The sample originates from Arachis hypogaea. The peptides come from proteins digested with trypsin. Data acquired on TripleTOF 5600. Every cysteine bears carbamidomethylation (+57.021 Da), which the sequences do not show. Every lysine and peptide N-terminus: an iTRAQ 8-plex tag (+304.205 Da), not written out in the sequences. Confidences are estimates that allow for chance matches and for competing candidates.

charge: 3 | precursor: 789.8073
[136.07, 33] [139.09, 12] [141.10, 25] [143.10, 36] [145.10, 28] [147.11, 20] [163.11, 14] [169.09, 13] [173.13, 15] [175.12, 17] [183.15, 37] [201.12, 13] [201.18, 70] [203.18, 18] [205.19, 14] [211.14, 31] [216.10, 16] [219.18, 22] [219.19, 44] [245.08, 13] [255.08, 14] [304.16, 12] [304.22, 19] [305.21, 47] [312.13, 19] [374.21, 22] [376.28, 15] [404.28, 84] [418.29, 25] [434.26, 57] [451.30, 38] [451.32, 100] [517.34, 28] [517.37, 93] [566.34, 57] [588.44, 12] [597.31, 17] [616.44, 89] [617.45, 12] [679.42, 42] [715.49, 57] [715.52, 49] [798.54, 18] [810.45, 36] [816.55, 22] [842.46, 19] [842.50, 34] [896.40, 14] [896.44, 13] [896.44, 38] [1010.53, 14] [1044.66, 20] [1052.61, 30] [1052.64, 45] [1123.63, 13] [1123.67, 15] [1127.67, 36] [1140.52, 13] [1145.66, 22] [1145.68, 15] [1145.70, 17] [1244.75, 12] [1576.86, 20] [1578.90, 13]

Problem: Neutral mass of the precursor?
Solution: 2366.400 Da = 3 × (m/z − 1.00728).

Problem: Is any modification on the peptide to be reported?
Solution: Negative.

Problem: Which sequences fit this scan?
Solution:
  VLVVTNNTVAPLYLDK, probability 99%

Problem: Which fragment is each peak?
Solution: 136.07 imm(Y); 183.15 int(PL-CO); 211.14 int(PL); 216.10 int(TN); 374.21 int(PLY); 376.28 a1; 404.28 b1; 451.32 y1; 517.37 b2; 566.34 y2; 588.44 a3; 616.44 b3; 679.42 y3; 715.49 b4; 798.54 b5-H2O; 816.55 b5; 842.50 y4; 1044.66 b7; 1052.64 y6; 1123.67 y7; 1127.67 b8-H2O; 1145.68 b8; 1244.75 b9

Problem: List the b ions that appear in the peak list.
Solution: b1, b2, b3, b4, b5, b7, b8 and b9.